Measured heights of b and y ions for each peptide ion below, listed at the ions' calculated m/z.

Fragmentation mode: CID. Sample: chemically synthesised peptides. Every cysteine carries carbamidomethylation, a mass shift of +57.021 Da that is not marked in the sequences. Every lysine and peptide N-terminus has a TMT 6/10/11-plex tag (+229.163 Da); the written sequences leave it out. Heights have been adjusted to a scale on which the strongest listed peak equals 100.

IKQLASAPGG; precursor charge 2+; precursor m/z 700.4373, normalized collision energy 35
230.114 9 [y3]
301.151 1 [y4]
343.254 2 [b1]
506.850 12 [b5++]
550.366 31 [b6++]
572.304 12 [y7]
585.884 100 [b7++]
634.411 5 [b8++]
662.921 9 [b9++]
828.571 2 [b3]
941.655 3 [b4]
1012.692 5 [b5]
1057.620 2 [y9]
1099.724 5 [b6]
1170.761 16 [b7]

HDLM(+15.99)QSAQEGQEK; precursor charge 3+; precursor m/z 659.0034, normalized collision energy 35
241.632 2 [b2++]
298.174 3 [b3++]
317.192 2 [y3++]
345.703 7 [y4++]
367.229 2 [b1]
371.691 8 [b4++]
376.276 46 [y1]
410.224 3 [y5++]
435.721 20 [b5++]
474.253 15 [y6++]
479.237 16 [b6++]
482.256 6 [b2]
505.318 79 [y2]
509.772 6 [y7++]
514.755 12 [b7++]
553.288 4 [y8++]
578.785 73 [b8++]
595.340 10 [b3]
617.317 6 [y9++]
633.377 24 [y3]
643.306 100 [b9++]
671.817 35 [b10++]
690.398 79 [y4]
735.846 67 [b11++]
742.376 14 [b4]
747.377 2 [y11++]
800.367 73 [b12++]
804.890 2 [y12++]
819.441 39 [y5]
870.434 15 [b5]
947.500 16 [y6]
957.466 8 [b6]
1018.537 5 [y7]
1028.503 19 [b7]
1105.569 2 [y8]
1156.562 6 [b8]
1342.626 1 [b10]

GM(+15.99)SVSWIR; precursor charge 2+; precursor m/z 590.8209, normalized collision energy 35
175.119 38 [y1]
287.192 16 [b1]
288.203 12 [y2]
330.695 5 [y5++]
374.211 4 [y6++]
434.227 18 [b2]
447.729 9 [y7++]
474.282 29 [y3]
521.259 27 [b3]
561.314 61 [y4]
620.328 100 [b4]
660.383 54 [y5]
707.360 64 [b5]
747.415 32 [y6]
893.439 61 [b6]
894.450 46 [y7]
1006.523 82 [b7]

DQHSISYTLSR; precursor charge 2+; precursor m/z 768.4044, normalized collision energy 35
262.151 4 [y2]
345.197 100 [b1]
363.693 1 [y6++]
375.235 8 [y3]
405.719 6 [b5++]
420.235 2 [y7++]
449.235 13 [b6++]
473.256 64 [b2]
476.283 15 [y4]
530.767 7 [b7++]
532.280 5 [y9++]
581.291 20 [b8++]
596.309 7 [y10++]
610.315 57 [b3]
637.833 8 [b9++]
639.346 21 [y5]
681.349 17 [b10++]
697.347 54 [b4]
726.378 62 [y6]
810.431 39 [b5]
839.462 48 [y7]
897.463 18 [b6]
926.494 96 [y8]
1060.526 14 [b7]
1063.553 70 [y9]
1161.574 8 [b8]
1191.612 85 [y10]
1274.658 7 [b9]
1361.690 20 [b10]